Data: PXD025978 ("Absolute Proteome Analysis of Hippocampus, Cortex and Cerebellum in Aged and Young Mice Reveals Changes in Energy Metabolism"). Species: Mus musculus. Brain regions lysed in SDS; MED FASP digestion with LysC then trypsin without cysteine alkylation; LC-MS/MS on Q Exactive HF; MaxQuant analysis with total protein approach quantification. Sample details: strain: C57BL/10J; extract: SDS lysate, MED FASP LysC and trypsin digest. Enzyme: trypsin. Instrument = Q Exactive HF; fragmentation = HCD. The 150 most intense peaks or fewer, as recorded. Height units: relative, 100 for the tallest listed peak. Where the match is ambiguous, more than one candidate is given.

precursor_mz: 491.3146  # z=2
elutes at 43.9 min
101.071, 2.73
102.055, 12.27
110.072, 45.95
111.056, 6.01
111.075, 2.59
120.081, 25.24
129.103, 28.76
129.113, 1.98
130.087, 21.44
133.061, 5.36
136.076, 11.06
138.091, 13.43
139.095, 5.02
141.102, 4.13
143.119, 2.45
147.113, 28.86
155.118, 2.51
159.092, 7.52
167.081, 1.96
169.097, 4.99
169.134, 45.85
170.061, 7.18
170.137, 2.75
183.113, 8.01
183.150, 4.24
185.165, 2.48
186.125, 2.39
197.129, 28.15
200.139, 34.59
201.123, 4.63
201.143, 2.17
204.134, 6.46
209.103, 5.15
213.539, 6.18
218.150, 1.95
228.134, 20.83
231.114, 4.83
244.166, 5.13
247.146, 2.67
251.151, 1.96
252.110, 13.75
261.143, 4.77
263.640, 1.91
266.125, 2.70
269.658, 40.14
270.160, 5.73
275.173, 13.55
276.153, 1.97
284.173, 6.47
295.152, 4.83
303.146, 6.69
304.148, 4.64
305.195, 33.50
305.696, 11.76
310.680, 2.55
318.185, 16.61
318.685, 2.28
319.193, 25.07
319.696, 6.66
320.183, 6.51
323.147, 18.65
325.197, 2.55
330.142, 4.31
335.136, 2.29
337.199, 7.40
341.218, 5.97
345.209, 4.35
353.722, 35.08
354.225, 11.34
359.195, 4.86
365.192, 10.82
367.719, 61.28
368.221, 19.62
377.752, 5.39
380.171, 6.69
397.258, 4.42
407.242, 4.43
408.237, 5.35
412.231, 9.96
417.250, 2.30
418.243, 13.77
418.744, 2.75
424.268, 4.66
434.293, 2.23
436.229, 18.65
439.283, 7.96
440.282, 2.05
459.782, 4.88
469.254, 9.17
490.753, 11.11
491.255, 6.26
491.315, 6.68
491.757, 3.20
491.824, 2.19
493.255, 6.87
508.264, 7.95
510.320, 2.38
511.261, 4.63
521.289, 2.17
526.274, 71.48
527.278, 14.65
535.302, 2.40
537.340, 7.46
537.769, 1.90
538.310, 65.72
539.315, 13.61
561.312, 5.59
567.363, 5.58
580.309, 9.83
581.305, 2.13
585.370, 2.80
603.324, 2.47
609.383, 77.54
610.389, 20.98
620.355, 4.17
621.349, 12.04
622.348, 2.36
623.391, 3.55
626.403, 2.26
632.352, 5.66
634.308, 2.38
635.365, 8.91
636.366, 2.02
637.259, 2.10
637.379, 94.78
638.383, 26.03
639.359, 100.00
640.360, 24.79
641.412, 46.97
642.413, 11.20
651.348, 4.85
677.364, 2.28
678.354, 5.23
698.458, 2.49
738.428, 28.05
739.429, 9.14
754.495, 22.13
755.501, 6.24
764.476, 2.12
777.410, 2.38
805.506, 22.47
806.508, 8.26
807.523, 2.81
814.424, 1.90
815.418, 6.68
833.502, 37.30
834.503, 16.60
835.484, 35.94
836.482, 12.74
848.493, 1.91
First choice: NLLPRVAAK
Estimated probability: 0.75
Measured neutral mass: 980.615 Da
Identified fragments: 147.113 y1, 218.150 y2, 641.412 y6, 754.495 y7, 377.752 y7++, 434.293 y8++, 228.134 b2, 341.218 b3, 764.476 b7, 129.103 y1-H2O, 130.087 y1-NH3, 201.123 y2-NH3, 200.139 a2, 491.315 parent++, 129.113 imm. R, 201.143 a2 iso1, 642.413 y6 iso1, 755.501 y7 iso1